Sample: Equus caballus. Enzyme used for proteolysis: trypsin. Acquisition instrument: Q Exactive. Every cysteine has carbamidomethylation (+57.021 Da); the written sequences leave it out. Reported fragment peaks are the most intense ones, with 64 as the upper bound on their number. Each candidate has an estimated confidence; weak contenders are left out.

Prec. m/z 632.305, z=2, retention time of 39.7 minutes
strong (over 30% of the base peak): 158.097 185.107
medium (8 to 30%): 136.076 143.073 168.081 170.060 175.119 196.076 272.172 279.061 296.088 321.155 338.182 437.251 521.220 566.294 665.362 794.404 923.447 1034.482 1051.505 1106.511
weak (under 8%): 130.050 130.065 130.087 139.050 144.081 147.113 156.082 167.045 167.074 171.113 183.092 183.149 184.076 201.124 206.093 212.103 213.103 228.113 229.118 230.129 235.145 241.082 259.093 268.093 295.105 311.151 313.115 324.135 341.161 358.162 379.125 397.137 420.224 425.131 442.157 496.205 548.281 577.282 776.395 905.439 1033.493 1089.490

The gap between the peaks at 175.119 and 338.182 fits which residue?
Delta = 163.063; match: tyrosine (Y) (residue mass 163.063).

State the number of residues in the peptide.
It contains 9 residues.

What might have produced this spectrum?
(+26.02)-WQEEVEVYR
ID confidence: highly likely, 85%

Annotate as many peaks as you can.
136.076 is immonium Y; 175.119 is y1; 185.107 is a1; 201.124 is EV-CO internal; 213.103 is b1; 229.118 is EV internal; 241.082 is EE-H2O internal; 259.093 is EE internal; 321.155 is y2-NH3; 324.135 is b2-NH3; 338.182 is y2; 341.161 is b2; 358.162 is EEV internal; 420.224 is y3-NH3; 437.251 is y3; 548.281 is y4-H2O; 566.294 is y4; 665.362 is y5; 776.395 is y6-H2O; 794.404 is y6; 905.439 is y7-H2O; 923.447 is y7; 1033.493 is y8-H2O; 1034.482 is y8-NH3; 1051.505 is y8; 1089.490 is b8

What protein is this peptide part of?
Apolipoprotein A-I (APOA1, A0A9L0RR06), residues 131 to 139.

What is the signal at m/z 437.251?
mz=437.251; ion=y3; description=the last 3 residues (VYR), charge 1+